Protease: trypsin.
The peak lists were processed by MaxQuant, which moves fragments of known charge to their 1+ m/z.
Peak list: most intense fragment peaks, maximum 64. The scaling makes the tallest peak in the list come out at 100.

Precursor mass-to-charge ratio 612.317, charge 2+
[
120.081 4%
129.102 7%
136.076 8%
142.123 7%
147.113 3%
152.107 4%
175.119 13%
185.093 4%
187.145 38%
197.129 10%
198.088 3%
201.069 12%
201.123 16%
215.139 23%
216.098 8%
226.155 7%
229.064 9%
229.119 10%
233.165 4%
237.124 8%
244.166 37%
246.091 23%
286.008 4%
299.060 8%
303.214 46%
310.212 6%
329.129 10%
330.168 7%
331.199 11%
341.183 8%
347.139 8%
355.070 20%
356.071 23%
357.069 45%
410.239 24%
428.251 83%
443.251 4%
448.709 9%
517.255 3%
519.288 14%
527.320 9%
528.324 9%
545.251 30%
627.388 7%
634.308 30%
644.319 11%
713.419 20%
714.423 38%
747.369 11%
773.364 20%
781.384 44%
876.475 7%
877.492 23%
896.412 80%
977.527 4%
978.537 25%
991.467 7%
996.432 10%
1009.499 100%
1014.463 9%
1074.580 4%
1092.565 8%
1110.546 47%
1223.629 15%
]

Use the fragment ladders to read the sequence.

Precursor at m/z 612.317 and 2+, hence neutral mass 1222.619 Da.

y ions: C-terminus first, starting mass water plus a proton (19.018):
y1 175.119: +156.101 = R
y2 303.214: +128.095 = K
y4 519.288: +216.074 = a gap that may be D + T, or E + S (this step gives no order)
y6 781.384: +262.096 = a gap that may be D + F, or M + M (this step gives no order)
y7 896.412: +115.028 = D
y8 1009.499: +113.087 = L/I
y9 1110.546: +101.047 = T
Mass difference, last y ion to MH+: 113.08 = L/I

From the N-terminus, the b series, with one proton (1.007) as its origin:
b2 215.139: +214.132 = a gap that may be L/I + T (this step gives no order)
b4 443.251: +228.112 = a gap that may be D + L/I, or E + V, or M + P (this step gives no order)

Together the steps give LTLD{262.096}{216.074}KR, with each open stretch written as its mass. Leu and Ile weigh the same, so both are written L.

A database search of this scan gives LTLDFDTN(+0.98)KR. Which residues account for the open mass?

262.096: FD, 262.095 by calculation
216.074: TN(+0.98), 216.075 by calculation
Whole peptide: calculated 1222.619 Da, measured 1222.619.

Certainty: 0.98
Matched peaks: 120.081 -> Imm-F, 175.119 -> y1, 187.145 -> a2, 197.129 -> b2-H2O, 201.123 -> int(LD-CO), 215.139 -> b2, 229.119 -> int(LD), 303.214 -> y2, 310.212 -> b3-H2O, 330.168 -> int(TLD), 443.251 -> b4, 448.709 -> y7++, 519.288 -> y4, 781.384 -> y6, 896.412 -> y7, 1009.499 -> y8, 1110.546 -> y9, 1223.629 -> precursor